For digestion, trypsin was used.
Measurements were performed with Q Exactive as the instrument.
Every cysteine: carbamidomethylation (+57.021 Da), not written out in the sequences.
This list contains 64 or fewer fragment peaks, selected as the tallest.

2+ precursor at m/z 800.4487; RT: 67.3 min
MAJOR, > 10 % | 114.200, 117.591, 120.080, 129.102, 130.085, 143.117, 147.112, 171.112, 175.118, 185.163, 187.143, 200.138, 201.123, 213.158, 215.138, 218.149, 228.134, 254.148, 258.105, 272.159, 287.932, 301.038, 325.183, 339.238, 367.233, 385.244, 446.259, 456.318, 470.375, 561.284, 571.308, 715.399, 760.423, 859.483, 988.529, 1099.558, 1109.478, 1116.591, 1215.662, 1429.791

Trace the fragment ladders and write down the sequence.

The precursor's neutral mass is 1598.883 Da, given m/z 800.4487 and charge 2+.

y ladder, read from the C-terminal end, beginning with water plus a proton (19.018):
y1 147.112: +128.094 = K
y2 218.149: +71.037 = A
y4 446.259: +228.110 = a gap, perhaps D + L/I, or E + V, or M + P
y5 561.284: +115.025 = D
y7 760.423: +199.139 = a gap, perhaps A + K
y8 859.483: +99.060 = V
y9 988.529: +129.046 = E
y10 1116.591: +128.062 = Q
y11 1215.662: +99.071 = V
y13 1429.791: +214.129 = a gap, perhaps L/I + T
What is left from the last y ion to MH+: 170.10 = a gap, perhaps A + V, or G + L/I

b ions in order from the N-terminus, measured from a proton (1.007):
b2 171.112: +170.105 = a gap, perhaps A + V, or G + L/I
b3 272.159: +101.047 = T
b4 385.244: +113.085 = L/I

That gives <170.105>TLVQEV<199.139>D<228.110>AK; these steps do not settle the rest. Leu and Ile weigh the same, so both are written L.

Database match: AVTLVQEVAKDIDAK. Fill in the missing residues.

170.105 Da is AV, whose residues add up to 170.106.
199.139 Da is AK, whose residues add up to 199.132.
228.110 Da is ID, whose residues add up to 228.111.
Whole peptide: calculated 1598.888 Da, measured 1598.883.

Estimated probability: 99%
What each peak is:
m/z 129.102: y1-H2O
m/z 130.085: y1-NH3
m/z 143.117: a2
m/z 147.112: y1
m/z 171.112: b2
m/z 185.163: internal LV-CO
m/z 187.143: internal TL-CO
m/z 200.138: y2-H2O
m/z 201.123: y2-NH3
m/z 213.158: internal LV
m/z 215.138: internal TL
m/z 218.149: y2
m/z 228.134: internal VQ
m/z 254.148: b3-H2O
m/z 272.159: b3
m/z 367.233: b4-H2O
m/z 385.244: b4
m/z 446.259: y4
m/z 561.284: y5
m/z 715.399: y13^2
m/z 760.423: y7
m/z 859.483: y8
m/z 988.529: y9
m/z 1099.558: y10-NH3
m/z 1116.591: y10
m/z 1215.662: y11
m/z 1429.791: y13